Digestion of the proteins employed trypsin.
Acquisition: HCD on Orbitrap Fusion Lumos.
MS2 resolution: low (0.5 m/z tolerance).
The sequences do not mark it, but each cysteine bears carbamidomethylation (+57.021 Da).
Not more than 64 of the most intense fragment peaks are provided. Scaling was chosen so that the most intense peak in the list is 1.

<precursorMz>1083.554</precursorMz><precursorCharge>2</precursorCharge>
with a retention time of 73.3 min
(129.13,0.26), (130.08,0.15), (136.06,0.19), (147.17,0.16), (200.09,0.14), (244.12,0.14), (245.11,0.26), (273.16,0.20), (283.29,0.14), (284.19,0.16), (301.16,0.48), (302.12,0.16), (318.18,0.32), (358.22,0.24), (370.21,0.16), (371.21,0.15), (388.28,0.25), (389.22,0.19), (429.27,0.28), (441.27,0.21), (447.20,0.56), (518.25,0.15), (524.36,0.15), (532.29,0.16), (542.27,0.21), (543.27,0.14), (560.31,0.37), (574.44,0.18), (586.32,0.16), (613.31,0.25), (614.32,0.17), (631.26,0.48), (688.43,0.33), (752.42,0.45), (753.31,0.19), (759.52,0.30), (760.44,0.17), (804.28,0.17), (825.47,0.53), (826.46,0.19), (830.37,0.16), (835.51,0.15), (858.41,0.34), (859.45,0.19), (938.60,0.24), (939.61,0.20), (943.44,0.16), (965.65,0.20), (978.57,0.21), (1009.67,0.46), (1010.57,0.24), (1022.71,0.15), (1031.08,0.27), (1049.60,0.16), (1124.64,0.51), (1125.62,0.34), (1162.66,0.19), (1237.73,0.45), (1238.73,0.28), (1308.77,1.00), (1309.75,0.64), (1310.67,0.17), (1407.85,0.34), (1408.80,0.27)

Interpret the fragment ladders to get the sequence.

The precursor ion at m/z 1083.554 carries charge 2+, so its neutral mass is 2165.093 Da.

y fragments, read from the C-terminus, starting with one water and one proton (19.018):
y1 147.17: +128.15 = K/Q
y 388.28: +241.11 = a gap consistent with K/Q + L/I
y 574.44: +186.16 = a gap consistent with W, or A + D, or E + G, or S + V
y 688.43: +113.99 = N
y 825.47: +137.04 = H
y 938.60: +113.13 = L/I
y 1009.67: +71.07 = A
y 1124.64: +114.97 = D
y 1237.73: +113.09 = L/I
y 1308.77: +71.04 = A
y 1407.85: +99.08 = V
What is left from the last y ion to MH+: 758.25 = unidentified residues

In the b series, reading runs from the N-terminus and begins at a proton (1.007):
b 318.18: +317.17 = a gap consistent with M + W
b 447.20: +129.02 = E
b 560.31: +113.11 = L/I
b 631.26: +70.95 = A
b 858.41: +227.15 = a gap consistent with A + R, or K/Q + V, or L/I + N

Between the cleavages of b 631.26 and y 1407.85, by the precursor mass: 128.00 = K/Q

The steps fix <317.17>ELA(K/Q)VALDALHN<186.16><241.11>(K/Q), where a mass stands for residues that they leave open. I and L are not distinguished.

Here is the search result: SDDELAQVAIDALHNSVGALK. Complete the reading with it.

- SDD: calculated 317.086, observed 317.17
- SV: calculated 186.100, observed 186.16
- GAL: calculated 241.143, observed 241.11
Its calculated mass is 2165.096 Da, and the precursor gives 2165.093.

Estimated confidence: 0.99
Peak labels: [(129.13, "y1-H2O+"), (147.17, "y1+"), (318.18, "b3+"), (370.21, "y4-H2O+"), (388.28, "y4+"), (429.27, "b4-H2O+"), (447.20, "b4+"), (532.29, "a5+"), (542.27, "b5-H2O+"), (560.31, "b5+"), (574.44, "y6+"), (613.31, "b6-H2O+"), (631.26, "b6+"), (688.43, "y7+"), (759.52, "b7+ or y15-H2O++"), (804.28, "y16++"), (825.47, "y8+"), (826.46, "y8+ iso1"), (830.37, "a8+"), (858.41, "b8+"), (859.45, "b8+ iso1"), (938.60, "y9+"), (1009.67, "y10+"), (1010.57, "y10+ iso1"), (1124.64, "y11+"), (1125.62, "y11+ iso1"), (1237.73, "y12+"), (1238.73, "y12+ iso1"), (1308.77, "y13+"), (1309.75, "y13+ iso1"), (1407.85, "y14+"), (1408.80, "y14+ iso1")]